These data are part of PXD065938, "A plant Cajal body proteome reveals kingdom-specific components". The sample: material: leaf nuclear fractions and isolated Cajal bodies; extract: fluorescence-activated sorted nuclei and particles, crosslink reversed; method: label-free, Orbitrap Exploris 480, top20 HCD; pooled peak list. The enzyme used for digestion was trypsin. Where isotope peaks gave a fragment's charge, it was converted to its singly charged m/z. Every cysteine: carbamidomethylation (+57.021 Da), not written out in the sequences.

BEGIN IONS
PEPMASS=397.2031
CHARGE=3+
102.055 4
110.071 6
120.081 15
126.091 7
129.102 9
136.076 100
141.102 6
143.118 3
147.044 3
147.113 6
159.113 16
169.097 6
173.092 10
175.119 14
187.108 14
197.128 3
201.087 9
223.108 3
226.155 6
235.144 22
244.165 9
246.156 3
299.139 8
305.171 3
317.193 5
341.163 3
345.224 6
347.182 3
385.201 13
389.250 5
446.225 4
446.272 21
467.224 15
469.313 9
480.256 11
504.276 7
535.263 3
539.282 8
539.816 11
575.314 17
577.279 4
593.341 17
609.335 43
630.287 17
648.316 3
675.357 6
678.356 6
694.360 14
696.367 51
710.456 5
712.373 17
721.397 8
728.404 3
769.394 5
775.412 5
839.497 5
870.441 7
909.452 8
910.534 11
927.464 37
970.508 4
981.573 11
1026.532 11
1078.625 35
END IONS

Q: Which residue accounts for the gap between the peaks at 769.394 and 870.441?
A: That is a gap of 101.047, so it matches threonine (T) (residue mass 101.048).

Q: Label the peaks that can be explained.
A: y1 175.119 | y3 389.250 | y4 504.276 | y5 575.314 | y6 712.373 | y7 769.394 | y7^2 385.201 | y8 870.441 | y9 927.464 | y10 1026.532 | y6-H2O 694.360 | y9-H2O 909.452 | b6-H2O^2 299.139 | a2 235.144 | imm(H) 110.071 | imm(Y) 136.076

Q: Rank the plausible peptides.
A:
- YVGTGHADLTR: 0.99

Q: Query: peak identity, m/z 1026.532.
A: The ion y10 gives the peak at m/z 1026.532; it corresponds to the last 10 residues (VGTGHADLTR), charge 1+.

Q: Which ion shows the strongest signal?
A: At m/z 136.076: imm(Y), corresponding to the immonium ion of tyrosine.

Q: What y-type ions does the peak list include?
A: y1, y3, y4, y5, y6, y7, y8, y9 and y10.